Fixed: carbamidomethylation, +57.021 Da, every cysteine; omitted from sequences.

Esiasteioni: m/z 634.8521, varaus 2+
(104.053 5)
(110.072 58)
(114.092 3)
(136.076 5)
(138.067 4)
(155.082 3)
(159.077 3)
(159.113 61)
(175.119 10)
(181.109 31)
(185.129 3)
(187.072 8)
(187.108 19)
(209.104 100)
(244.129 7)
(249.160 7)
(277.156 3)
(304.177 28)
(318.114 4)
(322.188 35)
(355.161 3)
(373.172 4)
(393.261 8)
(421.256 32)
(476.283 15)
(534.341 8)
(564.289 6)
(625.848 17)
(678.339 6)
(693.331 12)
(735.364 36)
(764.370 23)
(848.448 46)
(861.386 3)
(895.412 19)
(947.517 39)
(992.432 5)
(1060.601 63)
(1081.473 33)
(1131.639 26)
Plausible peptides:
* HALVIGSDSITR - confident, 99%
PTMs: none
Explained intensity: 70%
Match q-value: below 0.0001
Organism: Photorhabdus laumondii
Observed mass: 1267.690 Da
Assigned peaks: 175.12 y1+ | 476.28 y4+ | 678.34 y6+ | 735.36 y7+ | 848.45 y8+ | 947.52 y9+ | 1060.60 y10+ | 1131.64 y11+ | 209.10 b2+ | 322.19 b3+ | 421.26 b4+ | 534.34 b5+ | 304.18 b3-H2O+ | 181.11 a2+ | 393.26 a4+ | 625.85 prec-H2O++ | 185.13 int(AL) | 110.07 imm H
Likely co-fragmented peptide: SVGEMAENQFR (2+, m/z 634.29): 187.11 b2+ | 244.13 b3+ | 373.17 b4+ | 564.29 y4+ | 693.33 y5+ | 764.37 y6+ | 895.41 y7+ | 1081.47 y9+

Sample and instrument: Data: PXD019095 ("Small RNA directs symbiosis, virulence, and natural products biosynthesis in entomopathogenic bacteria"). Organism of origin: Photorhabdus laumondii. Peptides were generated by digestion with trypsin. Tandem mass spectra were obtained on Q Exactive.